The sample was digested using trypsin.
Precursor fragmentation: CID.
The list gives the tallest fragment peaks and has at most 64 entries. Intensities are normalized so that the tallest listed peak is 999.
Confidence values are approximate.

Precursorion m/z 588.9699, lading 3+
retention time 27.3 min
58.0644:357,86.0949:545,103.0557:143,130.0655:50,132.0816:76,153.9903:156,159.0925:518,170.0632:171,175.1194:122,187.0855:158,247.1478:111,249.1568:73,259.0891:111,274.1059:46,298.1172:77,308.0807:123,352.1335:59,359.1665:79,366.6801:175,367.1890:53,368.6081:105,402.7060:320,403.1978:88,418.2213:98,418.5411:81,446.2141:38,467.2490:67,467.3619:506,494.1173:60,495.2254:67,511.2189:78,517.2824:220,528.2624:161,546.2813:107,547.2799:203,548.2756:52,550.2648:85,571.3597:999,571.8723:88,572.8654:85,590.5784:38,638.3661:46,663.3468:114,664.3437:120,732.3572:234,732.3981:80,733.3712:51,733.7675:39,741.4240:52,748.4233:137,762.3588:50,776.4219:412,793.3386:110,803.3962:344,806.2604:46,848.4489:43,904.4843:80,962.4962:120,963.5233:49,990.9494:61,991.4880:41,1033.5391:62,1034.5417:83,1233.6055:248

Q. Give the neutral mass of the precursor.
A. Take the m/z, subtract 1.00728, multiply what remains by 3, and you get 1763.888 Da.

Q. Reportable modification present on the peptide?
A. No, there is none to report.

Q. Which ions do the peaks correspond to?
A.
175.1194: y1
418.2213: y3
546.2813: y4
732.3572: y5
366.6801: y5++
803.3962: y6
776.4219: b6
962.4962: b7
1033.5391: b8
403.1978: b3-H2O
748.4233: a6
86.0949: immonium L/I
159.0925: immonium W

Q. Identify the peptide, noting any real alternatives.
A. {"KYEELLWAWQGWR": "99%"}

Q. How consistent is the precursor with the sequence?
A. By calculation the m/z is 588.9667, which means an error of +5.4 ppm.

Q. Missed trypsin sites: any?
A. Count: 1. Location: after K1.

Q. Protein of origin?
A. Angiotensin-converting enzyme (ACE, F6ZSR4), residues 799 to 811.

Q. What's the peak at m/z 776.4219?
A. The peak at m/z 776.4219 is the ion b6, which here means the first 6 residues (KYEELL), charge 1+.